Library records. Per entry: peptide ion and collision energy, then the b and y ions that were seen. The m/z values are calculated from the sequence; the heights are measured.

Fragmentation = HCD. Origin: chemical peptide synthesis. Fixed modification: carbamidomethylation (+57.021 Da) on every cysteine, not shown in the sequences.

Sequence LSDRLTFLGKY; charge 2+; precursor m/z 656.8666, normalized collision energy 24
182.081 18 y1
201.123 8 b2
310.176 19 y2
367.198 34 y3
472.251 6 b4
480.282 8 y4
499.295 15 y8^2
556.809 3 y9^2
566.330 96 b10^2
585.336 6 b5
600.325 5 y10^2
627.350 6 y5
686.383 17 b6
728.398 8 y6
833.452 30 b7
946.536 100 b8
1003.557 75 b9
1131.652 10 b10

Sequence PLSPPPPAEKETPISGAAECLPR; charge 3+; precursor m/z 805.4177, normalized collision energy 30
211.144 42 b2
272.172 7 y2
298.176 51 b3
385.256 2 y3
395.229 5 b4
492.282 3 b5
545.286 9 y4
572.306 2 b11^2
585.800 18 y11^2
622.830 5 b12^2
636.324 5 y12^2
674.329 41 y5
745.366 14 y6
757.424 2 b8
764.893 2 y14^2
771.414 2 b15^2
816.403 8 y7
873.425 27 y8
886.467 3 b9
913.459 13 y17^2
960.457 46 y9
961.986 78 y18^2
1010.512 100 y19^2
1059.038 81 y20^2
1073.541 10 y10
1102.554 41 y21^2
1159.096 3 y22^2
1170.594 33 y11
1244.652 7 b12
1271.641 7 y12
1400.684 5 y13
1528.779 2 y14
1922.964 3 y18

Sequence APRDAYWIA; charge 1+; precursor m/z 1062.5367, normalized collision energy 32
325.198 26 b3
440.225 53 b4
511.262 10 b5
674.326 21 b6
860.405 46 b7
894.447 39 y7
973.489 36 b8
991.500 100 y8

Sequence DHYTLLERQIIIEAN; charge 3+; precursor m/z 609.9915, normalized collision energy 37
133.061 100 y1
204.098 26 y2
253.093 90 b2
333.140 2 y3
372.190 10 b6^2
416.156 28 b3
514.762 7 b8^2
517.204 10 b4
578.791 92 b9^2
630.288 4 b5
635.333 41 b10^2
691.875 14 b11^2
743.372 3 b6
748.417 1 b12^2
1028.516 2 b8
1156.575 6 b9
1269.659 5 b10
1382.743 3 b11

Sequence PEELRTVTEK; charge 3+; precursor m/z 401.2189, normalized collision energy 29
147.113 29 y1
227.103 13 b2
276.155 4 y2
356.145 6 b3
363.693 6 b6^2
377.203 5 y3
413.227 9 b7^2
423.756 18 y7^2
463.751 13 b8^2
476.271 4 y4
488.277 40 y8^2
528.272 10 b9^2
552.798 100 y9^2

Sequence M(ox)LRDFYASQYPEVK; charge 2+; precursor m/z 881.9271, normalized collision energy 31
147.113 19 y1
246.181 45 y2
261.127 4 b2
375.224 3 y3
417.228 1 b3
457.215 9 b7^2
461.237 3 y8^2
472.277 100 y4
500.731 5 b8^2
532.255 4 b4
564.761 9 b9^2
635.340 19 y5
646.292 9 b10^2
679.323 4 b5
759.340 1 b12^2
763.398 2 y6
808.409 2 y13^2
842.387 10 b6
850.430 97 y7
913.424 16 b7
921.468 5 y8
1000.456 11 b8
1084.531 3 y9
1128.514 36 b9
1231.599 4 y10
1291.578 52 b10
1346.626 3 y11
1517.673 9 b12
1616.741 3 b13

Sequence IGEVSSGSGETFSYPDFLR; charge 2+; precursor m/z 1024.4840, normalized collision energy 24
171.113 5 b2
175.119 14 y1
288.203 6 y2
300.155 41 b3
399.224 27 b4
435.271 11 y3
486.256 9 b5
573.285 6 y9^2
573.288 6 b6
647.351 100 y5
717.341 6 b8
774.363 4 b9
810.414 28 y6
825.376 4 y15^2
874.910 8 y16^2
897.446 38 y7
903.405 12 b10
939.431 4 y17^2
1004.453 9 b11
1044.515 18 y8
1145.563 31 y9
1151.521 5 b12
1238.554 5 b13
1274.605 5 y10
1331.627 24 y11
1401.617 7 b14
1418.659 14 y12
1475.680 25 y13
1562.712 22 y14
1649.744 28 y15

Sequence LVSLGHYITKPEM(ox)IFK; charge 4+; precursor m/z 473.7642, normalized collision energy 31
147.113 69 y1
213.160 40 b2
294.181 24 y2
390.702 34 y6^2
474.920 8 y11^3
493.927 32 y12^3
505.273 9 y8^2
531.622 23 y13^3
554.301 6 y4
560.632 100 y14^3
561.815 13 y9^2
593.655 22 y15^3
643.347 22 y10^2
711.876 11 y11^2
740.387 61 y12^2
780.396 45 y6
840.445 17 y14^2
1285.686 5 y10

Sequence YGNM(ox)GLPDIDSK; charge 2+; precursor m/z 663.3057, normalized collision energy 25
147.113 3 y1
221.092 4 b2
234.145 19 y2
335.135 12 b3
349.172 14 y3
462.256 11 y4
482.170 10 b4
496.242 3 y9^2
539.192 2 b5
553.263 15 y10^2
577.283 3 y5
581.774 5 y11^2
652.276 20 b6
674.336 100 y6
749.329 1 b7
787.420 7 y7
844.441 31 y8
864.356 3 b8
977.440 3 b9
991.477 8 y9
1092.467 5 b10
1105.519 2 y10
1162.541 5 y11
1179.499 1 b11

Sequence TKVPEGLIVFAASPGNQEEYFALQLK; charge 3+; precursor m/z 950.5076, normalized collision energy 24
147.113 9 y1
230.150 20 b2
260.197 12 y2
329.218 24 b3
388.255 16 y3
501.340 10 y4
572.377 14 y5
578.342 7 b11^2
613.861 7 b12^2
657.377 7 b13^2
719.445 10 y6
725.419 7 b7
768.888 100 y13^2
812.404 18 y14^2
838.503 10 b8
882.508 10 y7
919.986 6 b18^2
937.572 13 b9
984.507 5 b19^2
1011.551 14 y8
1084.640 9 b10
1140.594 18 y9
1226.714 12 b12
1268.652 11 y10
1313.746 22 b13
1439.717 7 y12
1536.769 27 y13
1623.801 5 y14